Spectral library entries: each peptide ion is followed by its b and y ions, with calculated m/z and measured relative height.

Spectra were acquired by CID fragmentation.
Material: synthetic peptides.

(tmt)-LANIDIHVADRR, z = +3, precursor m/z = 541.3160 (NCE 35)
166.114 : 0.02 y2 2+
175.119 : 0.07 y1
331.220 : 0.27 y2
343.254 : 0.03 b1
377.209 : 0.05 y6 2+
414.291 : 0.01 b2
433.751 : 1.00 y7 2+
491.265 : 0.04 y8 2+
503.798 : 0.21 b7 2+
517.284 : 0.06 y4
528.334 : 0.11 b3
553.332 : 0.11 b8 2+
588.851 : 0.05 b9 2+
616.353 : 0.03 y5
640.347 : 0.06 y11 2+
641.418 : 0.02 b4
646.364 : 0.60 b10 2+
724.415 : 0.21 b11 2+
756.445 : 0.53 b5
869.529 : 0.10 b6
1291.721 : 0.04 b10

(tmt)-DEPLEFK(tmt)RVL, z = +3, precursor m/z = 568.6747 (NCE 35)
231.170 : 0.01 y2
345.197 : 0.23 b1
387.271 : 0.03 y3
446.303 : 0.47 y5 2+
474.240 : 0.43 b2
510.824 : 0.05 y6 2+
571.292 : 0.03 b3
615.892 : 1.00 y8 2+
659.376 : 0.13 b7 2+
680.414 : 0.56 y9 2+
684.377 : 0.13 b4
744.529 : 0.01 y4
813.419 : 0.24 b5
891.598 : 0.01 y5
960.488 : 0.01 b6

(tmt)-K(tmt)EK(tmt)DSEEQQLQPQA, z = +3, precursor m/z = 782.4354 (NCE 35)
315.166 : 0.07 y3
594.881 : 0.04 b4 2+
767.440 : 0.01 b7 2+
831.469 : 0.02 b8 2+
895.499 : 0.05 b9 2+
952.041 : 0.13 b10 2+
1016.070 : 1.00 b11 2+

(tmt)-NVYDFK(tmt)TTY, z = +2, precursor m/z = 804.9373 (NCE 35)
344.213 : 0.19 b1
443.282 : 0.20 b2
444.755 : 0.04 y5 2+
606.345 : 0.14 b3
613.353 : 0.30 b6 2+
633.334 : 0.01 y8 2+
663.877 : 0.24 b7 2+
714.400 : 0.61 b8 2+
721.372 : 1.00 b4
741.434 : 0.23 y4
868.440 : 0.06 b5
888.503 : 0.93 y5
1003.530 : 0.12 y6
1166.593 : 0.26 y7
1225.698 : 0.01 b6
1265.661 : 0.10 y8

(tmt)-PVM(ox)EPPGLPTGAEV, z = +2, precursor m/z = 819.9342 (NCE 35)
327.223 : 0.03 b1
426.291 : 0.02 b2
573.327 : 0.58 b3
686.372 : 0.03 y7
702.369 : 0.19 b4
799.422 : 0.02 b5
840.446 : 0.01 y9
937.499 : 0.14 y10
953.496 : 0.05 b7
1066.542 : 1.00 y11
1213.577 : 0.02 y12
1264.681 : 0.02 b10
1392.740 : 0.05 b12

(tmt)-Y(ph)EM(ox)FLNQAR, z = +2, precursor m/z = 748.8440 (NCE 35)
246.156 : 0.16 y2
374.215 : 0.33 y3
448.226 : 0.04 y7 2+
473.200 : 0.37 b1
488.258 : 1.00 y4
512.748 : 0.02 y8 2+
601.342 : 0.59 y5
602.242 : 0.99 b2
748.410 : 0.04 y6
749.278 : 0.07 b3
895.445 : 0.38 y7
896.346 : 0.59 b4
1009.430 : 0.79 b5
1024.488 : 0.18 y8
1123.473 : 0.37 b6
1251.532 : 0.26 b7
1322.569 : 0.47 b8

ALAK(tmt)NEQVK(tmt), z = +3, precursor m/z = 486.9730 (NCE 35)
185.128 : 0.08 b2
238.176 : 0.01 y2 2+
256.166 : 0.04 b3
302.205 : 0.07 y3 2+
307.215 : 0.05 b4 2+
364.237 : 0.06 b5 2+
366.726 : 0.06 y4 2+
376.276 : 0.92 y1
423.748 : 0.11 y5 2+
428.758 : 0.67 b6 2+
475.344 : 1.00 y2
542.322 : 0.39 b8 2+
602.377 : 0.29 y6 2+
603.403 : 0.67 y3
613.423 : 0.15 b4
637.895 : 0.16 y7 2+
727.466 : 0.10 b5
732.445 : 0.08 y4
846.488 : 0.04 y5
856.509 : 0.06 b6

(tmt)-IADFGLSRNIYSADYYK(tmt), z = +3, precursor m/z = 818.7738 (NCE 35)
343.254 : 0.06 b1
376.276 : 0.08 y1
414.291 : 0.04 b2
529.318 : 0.49 b3
539.339 : 0.09 y2
545.316 : 0.06 b8 2+
602.338 : 0.05 b9 2+
658.880 : 0.07 b10 2+
676.387 : 0.02 b4
702.402 : 0.52 y3
733.408 : 0.03 b5
740.411 : 0.08 b11 2+
761.399 : 0.02 y10 2+
783.927 : 0.06 b12 2+
804.915 : 0.03 y11 2+
846.492 : 0.05 b6
876.960 : 0.83 b14 2+
888.466 : 0.04 y5
889.967 : 0.04 y13 2+
933.524 : 0.02 b7
958.491 : 0.03 b15 2+
963.502 : 1.00 y14 2+
975.498 : 0.09 y6
1021.015 : 0.04 y15 2+
1040.023 : 0.03 b16 2+
1056.534 : 0.22 y16 2+
1138.562 : 0.07 y7
1251.646 : 0.02 y8
1365.689 : 0.03 y9
1752.912 : 0.01 b14

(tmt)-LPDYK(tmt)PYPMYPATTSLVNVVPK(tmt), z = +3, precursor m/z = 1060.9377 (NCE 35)
343.254 : 0.07 b1
376.276 : 0.14 y1
473.328 : 1.00 y2
538.331 : 0.05 b5 2+
555.334 : 0.26 b3
572.397 : 0.29 y3
586.858 : 0.02 b6 2+
668.389 : 0.19 b7 2+
671.465 : 0.10 y4
679.416 : 0.01 y11 2+
716.916 : 0.02 b8 2+
718.397 : 0.03 b4
727.943 : 0.03 y12 2+
782.436 : 0.24 b9 2+
785.508 : 0.29 y5
809.474 : 0.02 y13 2+
863.968 : 0.75 b10 2+
884.577 : 0.29 y6
912.494 : 0.04 b11 2+
923.521 : 0.03 y15 2+
948.013 : 0.21 b12 2+
997.661 : 0.09 y7
998.536 : 0.20 b13 2+
1049.060 : 0.07 b14 2+
1075.655 : 0.14 b5
1084.693 : 0.12 y8
1092.576 : 0.23 b15 2+
1149.118 : 0.37 b16 2+
1172.708 : 0.04 b6
1185.740 : 0.07 y9
1198.652 : 0.75 b17 2+
1232.208 : 0.01 y18 2+
1255.674 : 0.60 b18 2+
1286.788 : 0.04 y10
1305.208 : 0.96 b19 2+
1313.740 : 0.27 y19 2+
1335.771 : 0.15 b7
1354.742 : 0.72 b20 2+
1357.825 : 0.03 y11
1419.779 : 0.10 y21 2+
1432.824 : 0.01 b8
1454.878 : 0.19 y12
1563.865 : 0.06 b9
1617.941 : 0.03 y13
1726.928 : 0.14 b10
1846.035 : 0.03 y15